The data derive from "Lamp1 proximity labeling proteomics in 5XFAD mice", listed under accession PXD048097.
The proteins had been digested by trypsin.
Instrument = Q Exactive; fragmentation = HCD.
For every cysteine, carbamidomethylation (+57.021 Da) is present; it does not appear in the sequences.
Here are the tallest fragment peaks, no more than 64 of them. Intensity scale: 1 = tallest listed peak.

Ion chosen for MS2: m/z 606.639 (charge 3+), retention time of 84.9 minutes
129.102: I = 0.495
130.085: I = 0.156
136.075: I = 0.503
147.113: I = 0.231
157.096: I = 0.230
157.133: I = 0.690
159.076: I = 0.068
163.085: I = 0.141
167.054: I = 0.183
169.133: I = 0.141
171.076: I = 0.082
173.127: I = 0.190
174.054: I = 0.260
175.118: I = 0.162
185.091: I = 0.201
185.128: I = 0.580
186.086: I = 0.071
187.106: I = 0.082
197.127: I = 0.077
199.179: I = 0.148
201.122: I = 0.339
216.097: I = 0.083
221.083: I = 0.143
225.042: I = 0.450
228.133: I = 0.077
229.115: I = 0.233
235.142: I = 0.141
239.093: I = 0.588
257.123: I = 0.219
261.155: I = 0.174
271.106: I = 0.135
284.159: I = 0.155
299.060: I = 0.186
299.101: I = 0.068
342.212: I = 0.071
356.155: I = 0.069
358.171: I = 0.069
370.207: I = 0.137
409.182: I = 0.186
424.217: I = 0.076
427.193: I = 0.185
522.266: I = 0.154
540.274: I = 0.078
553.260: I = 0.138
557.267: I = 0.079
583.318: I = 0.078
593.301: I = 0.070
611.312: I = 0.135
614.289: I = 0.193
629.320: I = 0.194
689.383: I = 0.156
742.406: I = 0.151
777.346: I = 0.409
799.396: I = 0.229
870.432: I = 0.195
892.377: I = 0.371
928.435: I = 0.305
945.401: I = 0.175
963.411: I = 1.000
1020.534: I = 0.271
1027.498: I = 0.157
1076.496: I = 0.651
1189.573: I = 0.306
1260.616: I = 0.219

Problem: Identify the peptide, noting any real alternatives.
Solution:
- IASTGGAALIADYGHDGTK, 0.99

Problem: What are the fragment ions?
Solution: 963.41 = y9, 157.13 = a2, 1076.50 = y10, 185.13 = b2, 136.08 = immonium Y, 129.10 = y1-H2O, 777.35 = y7, 892.38 = y8, 1189.57 = y11, 147.11 = y1, 257.12 = internal-GGAA, 1260.62 = y12, 629.32 = b8, 614.29 = y6, 945.40 = y9-H2O, 130.09 = y1-NH3, 742.41 = b9, 611.31 = b8-H2O, 216.10 = internal-TGG, 557.27 = y5, 540.27 = b7-H2O, 186.09 = internal-GGA, 159.08 = internal-AS

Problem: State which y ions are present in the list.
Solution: y1, y5, y6, y7, y8, y9, y10, y11 and y12.

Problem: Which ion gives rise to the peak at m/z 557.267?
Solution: The ion observed at m/z 557.267 is y5. It represents the last 5 residues (HDGTK), charge 1+.

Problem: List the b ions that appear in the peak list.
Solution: b2, b8 and b9.

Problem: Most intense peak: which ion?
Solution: It is y9 at m/z 963.411: the last 9 residues (ADYGHDGTK), charge 1+.